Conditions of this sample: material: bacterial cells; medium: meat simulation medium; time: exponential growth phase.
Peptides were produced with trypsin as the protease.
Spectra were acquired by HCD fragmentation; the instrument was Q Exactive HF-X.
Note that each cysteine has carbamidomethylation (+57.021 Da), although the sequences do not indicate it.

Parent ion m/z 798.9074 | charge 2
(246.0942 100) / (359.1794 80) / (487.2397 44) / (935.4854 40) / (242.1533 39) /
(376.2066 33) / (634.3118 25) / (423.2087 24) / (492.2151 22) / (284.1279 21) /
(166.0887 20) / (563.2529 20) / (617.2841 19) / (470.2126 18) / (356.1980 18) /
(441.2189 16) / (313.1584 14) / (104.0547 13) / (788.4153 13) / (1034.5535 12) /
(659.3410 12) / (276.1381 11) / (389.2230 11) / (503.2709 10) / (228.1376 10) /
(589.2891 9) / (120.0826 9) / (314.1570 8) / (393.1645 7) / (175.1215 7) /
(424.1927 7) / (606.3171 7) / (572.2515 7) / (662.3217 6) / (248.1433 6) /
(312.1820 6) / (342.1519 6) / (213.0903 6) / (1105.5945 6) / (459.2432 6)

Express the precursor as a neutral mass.
1595.800 Da, where the mass equals 2 times (m/z − 1.00728).

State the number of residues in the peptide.
A total of 14 residues.

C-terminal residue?
R = arginine.

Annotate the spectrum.
359.18: b4-H2O
935.49: y7
492.22: b5
284.13: internal APD
563.25: b6
788.42: y6
1034.55: y8
659.34: y11²⁺
120.08: immonium F
175.12: y1
662.32: b7
312.18: y2
1105.59: y9
459.24: y7-H2O²⁺

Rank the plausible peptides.
[Gln->pyro-Glu]-QPAPDAVFSEFLHR, 99%

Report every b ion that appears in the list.
b5, b6 and b7.

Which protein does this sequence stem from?
DNA translocase stage III sporulation protein (CKN69_08355, A0A7Z8CYU1, Carnobacterium divergens), residues 58 to 71.

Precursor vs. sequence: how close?
The error is +16.9 ppm, given a calculated m/z of 798.8939.